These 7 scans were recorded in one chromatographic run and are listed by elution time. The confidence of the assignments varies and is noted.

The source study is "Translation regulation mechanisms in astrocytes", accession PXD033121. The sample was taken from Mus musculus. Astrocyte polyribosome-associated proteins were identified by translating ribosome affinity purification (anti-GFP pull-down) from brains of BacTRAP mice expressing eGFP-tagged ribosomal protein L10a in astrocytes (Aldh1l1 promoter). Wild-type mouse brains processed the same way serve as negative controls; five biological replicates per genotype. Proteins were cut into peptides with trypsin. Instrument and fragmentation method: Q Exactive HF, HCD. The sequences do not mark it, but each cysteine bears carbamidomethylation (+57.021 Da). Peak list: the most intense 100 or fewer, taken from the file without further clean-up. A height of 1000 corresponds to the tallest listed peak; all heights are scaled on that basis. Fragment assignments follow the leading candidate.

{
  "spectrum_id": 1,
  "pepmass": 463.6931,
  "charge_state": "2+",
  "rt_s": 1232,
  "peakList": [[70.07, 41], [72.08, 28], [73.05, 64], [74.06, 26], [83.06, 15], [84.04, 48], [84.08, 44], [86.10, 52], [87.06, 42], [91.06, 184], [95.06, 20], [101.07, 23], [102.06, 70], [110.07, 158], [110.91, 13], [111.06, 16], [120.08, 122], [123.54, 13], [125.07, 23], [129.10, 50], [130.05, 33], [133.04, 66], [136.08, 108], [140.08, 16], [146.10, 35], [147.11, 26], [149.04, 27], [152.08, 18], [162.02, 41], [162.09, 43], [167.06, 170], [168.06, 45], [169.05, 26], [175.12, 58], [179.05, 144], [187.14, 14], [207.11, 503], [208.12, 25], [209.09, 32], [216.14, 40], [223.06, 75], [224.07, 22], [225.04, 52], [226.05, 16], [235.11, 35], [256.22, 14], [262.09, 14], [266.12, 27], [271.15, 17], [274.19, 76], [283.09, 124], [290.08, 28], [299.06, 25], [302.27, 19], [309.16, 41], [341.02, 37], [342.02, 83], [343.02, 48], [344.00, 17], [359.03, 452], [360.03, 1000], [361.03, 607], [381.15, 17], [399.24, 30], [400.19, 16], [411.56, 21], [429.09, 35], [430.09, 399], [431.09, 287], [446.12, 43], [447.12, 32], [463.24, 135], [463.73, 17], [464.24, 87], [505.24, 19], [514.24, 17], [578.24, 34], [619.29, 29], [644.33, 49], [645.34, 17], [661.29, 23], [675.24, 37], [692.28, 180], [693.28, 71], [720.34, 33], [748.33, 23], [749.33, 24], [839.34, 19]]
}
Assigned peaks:
84.04 → imm. E-H2O
87.06 → imm. N
102.06 → imm. E
120.08 → imm. F
133.04 → imm. C(cam)
179.05 → y1
207.11 → a2
208.12 → a2+i
235.11 → b2
290.08 → y2-H2O
505.24 → b4
578.24 → y4
619.29 → b5
675.24 → y5-NH3
692.28 → y5
693.28 → y5+i
720.34 → a6
748.33 → b6
839.34 → y6
Putative peptide: SFNRNEC
Assignment confidence: almost certain, 99%
Next best: none
Theoretical neutral mass: 925.3712 Da
Error: +0.5 ppm
Neutral mass: 925.372 Da

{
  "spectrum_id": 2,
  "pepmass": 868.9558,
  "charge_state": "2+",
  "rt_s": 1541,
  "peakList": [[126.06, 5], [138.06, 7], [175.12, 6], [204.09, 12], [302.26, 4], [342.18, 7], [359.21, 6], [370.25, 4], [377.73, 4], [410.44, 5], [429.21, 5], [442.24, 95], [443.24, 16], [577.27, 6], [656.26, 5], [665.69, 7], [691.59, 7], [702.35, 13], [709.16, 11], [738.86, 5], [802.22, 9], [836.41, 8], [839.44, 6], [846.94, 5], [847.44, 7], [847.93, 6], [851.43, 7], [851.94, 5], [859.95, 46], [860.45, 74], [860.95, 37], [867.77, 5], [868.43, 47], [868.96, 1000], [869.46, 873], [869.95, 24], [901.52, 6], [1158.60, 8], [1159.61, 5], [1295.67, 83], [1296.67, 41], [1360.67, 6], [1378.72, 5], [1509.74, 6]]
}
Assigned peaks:
175.12 → y1
342.18 → y3-NH3
359.21 → y3
429.21 → y4-NH3
442.24 → b4
443.24 → b4+i
836.41 → b8
859.95 → prec-H2O²⁺
860.45 → prec-NH3²⁺
860.95 → prec-NH3²⁺+i
868.96 → prec²⁺
869.46 → prec²⁺+i
901.52 → y8
1158.60 → y11
1159.61 → y11+i
1295.67 → y12
1296.67 → y12+i
1360.67 → b13-H2O
1378.72 → b13
1509.74 → y14
Putative peptide: ARVDHGAEIITQSPSR
Assignment confidence: highly likely, 90%
Next best: none
Theoretical neutral mass: 1735.8965 Da
Error: +0.3 ppm
Taxon: Mus musculus
Neutral mass: 1735.897 Da

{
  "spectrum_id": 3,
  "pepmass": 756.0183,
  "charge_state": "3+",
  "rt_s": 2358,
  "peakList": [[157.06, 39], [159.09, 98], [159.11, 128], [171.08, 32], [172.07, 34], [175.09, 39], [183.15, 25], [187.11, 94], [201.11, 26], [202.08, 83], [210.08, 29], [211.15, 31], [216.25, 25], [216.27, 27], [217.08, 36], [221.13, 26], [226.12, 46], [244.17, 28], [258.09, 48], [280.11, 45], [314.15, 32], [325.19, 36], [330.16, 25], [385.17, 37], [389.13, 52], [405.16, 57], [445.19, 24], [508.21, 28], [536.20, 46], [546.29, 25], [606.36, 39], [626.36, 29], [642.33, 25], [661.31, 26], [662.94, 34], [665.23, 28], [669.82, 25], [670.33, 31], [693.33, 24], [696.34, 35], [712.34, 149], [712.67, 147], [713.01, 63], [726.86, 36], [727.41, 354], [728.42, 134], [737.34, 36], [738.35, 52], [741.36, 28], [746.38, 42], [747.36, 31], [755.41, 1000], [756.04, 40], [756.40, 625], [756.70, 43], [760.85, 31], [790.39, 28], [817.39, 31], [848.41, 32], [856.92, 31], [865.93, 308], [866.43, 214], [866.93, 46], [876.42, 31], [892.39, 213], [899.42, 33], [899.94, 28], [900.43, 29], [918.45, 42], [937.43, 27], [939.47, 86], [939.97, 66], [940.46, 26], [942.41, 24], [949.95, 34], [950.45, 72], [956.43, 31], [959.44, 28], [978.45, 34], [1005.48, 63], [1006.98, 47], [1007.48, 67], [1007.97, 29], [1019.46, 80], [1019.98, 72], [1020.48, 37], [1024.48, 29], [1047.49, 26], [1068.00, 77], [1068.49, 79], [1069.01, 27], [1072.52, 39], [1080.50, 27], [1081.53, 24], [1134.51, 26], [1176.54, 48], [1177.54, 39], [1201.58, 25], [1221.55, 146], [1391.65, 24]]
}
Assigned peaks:
201.11 → a2
330.16 → IES internal
389.13 → b3
405.16 → PCF internal
508.21 → a4
536.20 → b4
546.29 → y5
696.34 → y12²⁺
712.34 → y18³⁺
712.67 → y18³⁺+i
713.01 → y18³⁺+2i
760.85 → y13²⁺
817.39 → y14²⁺
856.92 → y15-H2O²⁺
865.93 → y15²⁺
866.43 → y15²⁺+i
866.93 → y15²⁺+2i
918.45 → y8
939.47 → y16²⁺
939.97 → y16²⁺+i
1019.46 → y17²⁺
1047.49 → y9
1068.00 → y18²⁺
1176.54 → y10
1177.54 → y10+i
1391.65 → y12
Putative peptide: MPCFPIESKEEEDKAEQAK
Assignment confidence: almost certain, 99%
Next best: none
Theoretical neutral mass: 2265.0293 Da
Error: +1.6 ppm
Taxon: Mus musculus
Neutral mass: 2265.033 Da

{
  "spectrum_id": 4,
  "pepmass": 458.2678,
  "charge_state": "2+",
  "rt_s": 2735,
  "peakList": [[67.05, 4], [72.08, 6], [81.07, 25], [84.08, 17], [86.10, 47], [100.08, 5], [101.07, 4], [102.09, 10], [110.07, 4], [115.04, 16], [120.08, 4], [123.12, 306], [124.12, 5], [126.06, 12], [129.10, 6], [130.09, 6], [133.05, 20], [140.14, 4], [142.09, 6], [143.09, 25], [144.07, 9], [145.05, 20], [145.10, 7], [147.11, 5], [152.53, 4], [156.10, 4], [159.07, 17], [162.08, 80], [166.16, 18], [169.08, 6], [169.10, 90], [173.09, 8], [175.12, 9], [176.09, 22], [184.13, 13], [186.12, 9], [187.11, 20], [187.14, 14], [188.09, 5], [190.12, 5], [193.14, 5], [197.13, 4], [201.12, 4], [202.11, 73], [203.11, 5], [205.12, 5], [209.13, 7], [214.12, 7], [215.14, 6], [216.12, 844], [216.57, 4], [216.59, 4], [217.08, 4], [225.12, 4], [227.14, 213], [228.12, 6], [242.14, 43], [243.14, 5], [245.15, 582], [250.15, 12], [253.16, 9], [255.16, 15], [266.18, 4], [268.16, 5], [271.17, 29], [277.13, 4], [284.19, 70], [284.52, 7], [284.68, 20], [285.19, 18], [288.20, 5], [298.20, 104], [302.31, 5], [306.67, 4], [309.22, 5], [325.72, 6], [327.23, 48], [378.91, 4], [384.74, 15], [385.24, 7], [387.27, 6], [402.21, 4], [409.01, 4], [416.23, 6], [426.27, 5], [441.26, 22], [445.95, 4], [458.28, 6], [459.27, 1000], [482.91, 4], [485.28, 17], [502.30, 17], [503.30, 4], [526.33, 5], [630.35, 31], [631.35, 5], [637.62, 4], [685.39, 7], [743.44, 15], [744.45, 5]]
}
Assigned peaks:
72.08 → imm. V
86.10 → imm. L/I
101.07 → imm. Q
145.10 → a2
173.09 → b2
175.12 → y1
243.14 → y4-NH3²⁺
268.16 → b3-H2O
288.20 → y2
306.67 → y5-H2O²⁺
387.27 → y3
502.30 → y4
503.30 → y4+i
630.35 → y5
631.35 → y5+i
743.44 → y6
744.45 → y6+i
Putative peptide: ATIQDVLR
Assignment confidence: more likely than not, 80%
Next best: ATLQDVIR [less likely, 10%]
These differ only by I and L, which have the same mass.
Neutral mass: 914.521 Da

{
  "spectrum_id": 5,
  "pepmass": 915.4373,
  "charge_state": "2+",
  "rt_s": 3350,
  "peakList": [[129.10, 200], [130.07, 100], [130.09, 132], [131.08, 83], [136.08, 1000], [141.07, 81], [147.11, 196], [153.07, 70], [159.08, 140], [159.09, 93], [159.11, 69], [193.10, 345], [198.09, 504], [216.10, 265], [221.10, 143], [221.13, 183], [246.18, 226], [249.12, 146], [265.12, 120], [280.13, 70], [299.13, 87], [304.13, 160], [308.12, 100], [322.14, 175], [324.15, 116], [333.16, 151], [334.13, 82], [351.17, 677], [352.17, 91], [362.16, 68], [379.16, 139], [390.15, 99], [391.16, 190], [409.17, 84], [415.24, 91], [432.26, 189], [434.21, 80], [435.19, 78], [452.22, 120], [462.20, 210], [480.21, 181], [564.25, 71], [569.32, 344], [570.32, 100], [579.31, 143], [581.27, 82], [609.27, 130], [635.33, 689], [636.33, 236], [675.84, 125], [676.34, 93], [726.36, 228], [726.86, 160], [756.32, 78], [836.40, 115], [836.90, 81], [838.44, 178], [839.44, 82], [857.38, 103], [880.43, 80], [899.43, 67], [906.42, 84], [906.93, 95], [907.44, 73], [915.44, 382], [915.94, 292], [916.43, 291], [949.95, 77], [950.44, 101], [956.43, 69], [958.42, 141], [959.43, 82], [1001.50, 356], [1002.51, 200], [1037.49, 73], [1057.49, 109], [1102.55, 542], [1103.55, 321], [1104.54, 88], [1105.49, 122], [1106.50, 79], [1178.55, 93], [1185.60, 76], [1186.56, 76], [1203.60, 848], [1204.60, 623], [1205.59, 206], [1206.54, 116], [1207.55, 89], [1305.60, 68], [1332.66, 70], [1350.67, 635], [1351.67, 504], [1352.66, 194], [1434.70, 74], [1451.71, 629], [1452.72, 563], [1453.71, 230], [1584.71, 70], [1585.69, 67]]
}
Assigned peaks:
129.10 → y1-H2O
130.09 → y1-NH3
131.08 → a2
136.08 → imm. Y
141.07 → b2-H2O
147.11 → y1
159.08 → b2
159.09 → imm. W
198.09 → b3-H2O
216.10 → b3
246.18 → y2
304.13 → GYT-H2O internal
308.12 → SGY internal
322.14 → GYT internal
351.17 → a4
352.17 → a4+i
379.16 → b4
415.24 → y3-NH3
432.26 → y3
452.22 → a5
462.20 → b5-H2O
480.21 → b5
569.32 → y4
570.32 → y4+i
675.84 → y10²⁺
676.34 → y10²⁺+i
726.36 → y11²⁺
726.86 → y11²⁺+i
836.40 → y13²⁺
836.90 → y13²⁺+i
915.44 → prec²⁺
915.94 → prec²⁺+i
916.43 → prec²⁺+2i
1332.66 → y10-H2O
1350.67 → y10
1351.67 → y10+i
1352.66 → y10+2i
1434.70 → y11-NH3
1451.71 → y11
1452.72 → y11+i
1453.71 → y11+2i
Putative peptide: ASGYTLTSYWMHWVK
Assignment confidence: almost certain, 99%
Next best: none
Theoretical neutral mass: 1828.8607 Da
Error: -0.3 ppm
Taxon: Mus musculus
Neutral mass: 1828.860 Da

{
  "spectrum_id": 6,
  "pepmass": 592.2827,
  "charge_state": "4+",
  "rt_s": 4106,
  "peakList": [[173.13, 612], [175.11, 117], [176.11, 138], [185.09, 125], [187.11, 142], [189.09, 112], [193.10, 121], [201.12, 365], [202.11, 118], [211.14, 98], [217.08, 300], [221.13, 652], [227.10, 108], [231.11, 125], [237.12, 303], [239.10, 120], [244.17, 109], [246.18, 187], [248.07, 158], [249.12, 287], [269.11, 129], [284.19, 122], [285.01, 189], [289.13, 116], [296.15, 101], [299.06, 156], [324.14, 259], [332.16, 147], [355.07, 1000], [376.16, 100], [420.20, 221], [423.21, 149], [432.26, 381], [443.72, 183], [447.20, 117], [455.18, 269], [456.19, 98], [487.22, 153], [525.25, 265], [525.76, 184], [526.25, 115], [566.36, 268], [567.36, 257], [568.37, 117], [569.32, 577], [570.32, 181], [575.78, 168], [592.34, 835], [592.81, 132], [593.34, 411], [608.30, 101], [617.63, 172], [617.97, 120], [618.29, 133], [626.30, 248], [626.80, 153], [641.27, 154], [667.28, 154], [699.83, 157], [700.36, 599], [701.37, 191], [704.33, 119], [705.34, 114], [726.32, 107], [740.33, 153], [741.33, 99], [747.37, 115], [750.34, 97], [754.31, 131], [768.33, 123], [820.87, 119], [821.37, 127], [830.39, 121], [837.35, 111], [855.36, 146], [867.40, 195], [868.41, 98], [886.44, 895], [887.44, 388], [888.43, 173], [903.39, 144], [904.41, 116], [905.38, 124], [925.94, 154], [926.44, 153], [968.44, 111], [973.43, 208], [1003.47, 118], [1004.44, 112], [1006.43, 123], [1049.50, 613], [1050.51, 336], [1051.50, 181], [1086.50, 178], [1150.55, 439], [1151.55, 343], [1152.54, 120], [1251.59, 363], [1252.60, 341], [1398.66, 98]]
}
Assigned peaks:
173.13 → a2
201.12 → b2
246.18 → y2
296.15 → y6³⁺
376.16 → SCK internal
423.21 → HWV internal
432.26 → y3
443.72 → y6²⁺
447.20 → SCKA internal
455.18 → WMH internal
525.25 → y7²⁺
525.76 → y7²⁺+i
569.32 → y4
570.32 → y4+i
575.78 → y8²⁺
626.30 → y9²⁺
626.80 → y9²⁺+i
641.27 → WMHW internal
699.83 → y10²⁺
700.36 → y5
704.33 → b7
867.40 → b8
868.41 → b8+i
886.44 → y6
887.44 → y6+i
968.44 → b9
1003.47 → y16²⁺
1049.50 → y7
1050.51 → y7+i
1150.55 → y8
1151.55 → y8+i
1251.59 → y9
1252.60 → y9+i
1398.66 → y10
Putative peptide: LSCKASGYTFTTYWMHWVK
Assignment confidence: almost certain, 99%
Next best: none
Theoretical neutral mass: 2365.1024 Da
Error: -0.3 ppm
Taxon: Mus musculus
Neutral mass: 2365.102 Da

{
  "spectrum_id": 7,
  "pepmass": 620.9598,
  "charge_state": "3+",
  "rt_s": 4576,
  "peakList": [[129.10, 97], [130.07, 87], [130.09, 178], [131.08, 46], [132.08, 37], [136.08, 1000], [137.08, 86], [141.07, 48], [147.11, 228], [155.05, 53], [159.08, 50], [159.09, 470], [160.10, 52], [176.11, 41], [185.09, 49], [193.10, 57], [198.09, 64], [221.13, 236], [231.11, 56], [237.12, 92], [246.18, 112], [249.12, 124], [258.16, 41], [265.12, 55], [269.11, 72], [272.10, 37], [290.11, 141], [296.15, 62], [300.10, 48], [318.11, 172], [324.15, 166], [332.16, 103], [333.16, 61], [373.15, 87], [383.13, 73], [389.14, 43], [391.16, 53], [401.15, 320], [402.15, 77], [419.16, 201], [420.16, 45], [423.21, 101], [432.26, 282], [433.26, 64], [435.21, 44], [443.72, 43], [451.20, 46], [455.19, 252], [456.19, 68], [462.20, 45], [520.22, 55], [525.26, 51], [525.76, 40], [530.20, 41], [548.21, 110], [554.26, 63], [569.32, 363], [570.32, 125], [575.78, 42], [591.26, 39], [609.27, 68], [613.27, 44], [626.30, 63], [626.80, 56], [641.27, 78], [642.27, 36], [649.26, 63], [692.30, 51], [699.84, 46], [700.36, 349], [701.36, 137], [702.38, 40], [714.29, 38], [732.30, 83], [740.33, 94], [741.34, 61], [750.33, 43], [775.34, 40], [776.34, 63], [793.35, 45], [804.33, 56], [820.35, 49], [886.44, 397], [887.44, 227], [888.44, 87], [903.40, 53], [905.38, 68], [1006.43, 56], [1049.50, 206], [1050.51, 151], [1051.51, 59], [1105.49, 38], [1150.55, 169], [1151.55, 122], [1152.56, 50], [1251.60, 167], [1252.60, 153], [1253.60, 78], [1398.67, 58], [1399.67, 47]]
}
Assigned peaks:
129.10 → y1-H2O
130.09 → y1-NH3
131.08 → a2
136.08 → imm. Y
137.08 → imm. Y+i
141.07 → b2-H2O
147.11 → y1
159.08 → b2
159.09 → imm. W
160.10 → imm. W+i
185.09 → PS internal
198.09 → b3-H2O
221.13 → TF-CO internal
231.11 → TF-H2O internal
237.12 → YT-CO internal
246.18 → y2
249.12 → TF internal
265.12 → YT internal
269.11 → MH internal
296.15 → HW-CO internal
324.15 → HW internal
332.16 → FPS internal
423.21 → HWV internal
432.26 → y3
433.26 → y3+i
435.21 → y6-NH3²⁺
443.72 → y6²⁺
455.19 → WMH internal
456.19 → WMH internal+i
462.20 → b5-H2O
525.26 → y7²⁺
525.76 → y7²⁺+i
554.26 → MHWV internal
569.32 → y4
570.32 → y4+i
609.27 → b6-H2O
641.27 → WMHW internal
642.27 → WMHW internal+i
700.36 → y5
701.36 → y5+i
793.35 → b8-H2O
886.44 → y6
887.44 → y6+i
888.44 → y6+2i
1049.50 → y7
1050.51 → y7+i
1051.51 → y7+2i
Putative peptide: ASGYTFPSYWMHWVK isolated at M+1
Assignment confidence: highly likely, 90%
Next best: none
Theoretical neutral mass: 1858.8501 Da
Neutral mass: 1859.858 Da (M+1 peak)